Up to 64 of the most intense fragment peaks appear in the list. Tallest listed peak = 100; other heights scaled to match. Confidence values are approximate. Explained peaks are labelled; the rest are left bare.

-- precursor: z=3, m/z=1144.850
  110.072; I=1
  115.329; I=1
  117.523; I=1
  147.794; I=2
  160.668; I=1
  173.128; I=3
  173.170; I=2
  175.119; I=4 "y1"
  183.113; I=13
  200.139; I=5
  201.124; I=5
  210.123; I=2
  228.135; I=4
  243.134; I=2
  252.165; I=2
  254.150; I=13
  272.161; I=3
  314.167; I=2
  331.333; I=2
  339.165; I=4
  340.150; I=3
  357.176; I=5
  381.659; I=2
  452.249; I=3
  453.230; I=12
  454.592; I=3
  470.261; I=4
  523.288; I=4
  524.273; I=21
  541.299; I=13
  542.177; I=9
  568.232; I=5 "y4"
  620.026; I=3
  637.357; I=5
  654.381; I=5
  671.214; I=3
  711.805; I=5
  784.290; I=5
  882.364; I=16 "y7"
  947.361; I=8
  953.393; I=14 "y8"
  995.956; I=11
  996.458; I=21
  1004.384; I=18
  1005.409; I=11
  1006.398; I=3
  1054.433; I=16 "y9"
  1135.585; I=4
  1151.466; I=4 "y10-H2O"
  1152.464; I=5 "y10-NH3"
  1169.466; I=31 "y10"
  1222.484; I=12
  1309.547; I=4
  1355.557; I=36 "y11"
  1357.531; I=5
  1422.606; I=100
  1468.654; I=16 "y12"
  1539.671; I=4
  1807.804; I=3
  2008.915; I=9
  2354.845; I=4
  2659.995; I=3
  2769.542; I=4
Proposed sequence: (+43.01)-FDNYSANVMVDGKPVNLGLWDTAGQEDYDR
Posterior probability: 90%
Explained intensity: 27% | Cleavages seen: 8 of 29 | Stretches of unproven order: F1-G18, G24-E26, D27-D29

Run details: The sample was obtained from Homo sapiens. Precursor fragmentation: HCD.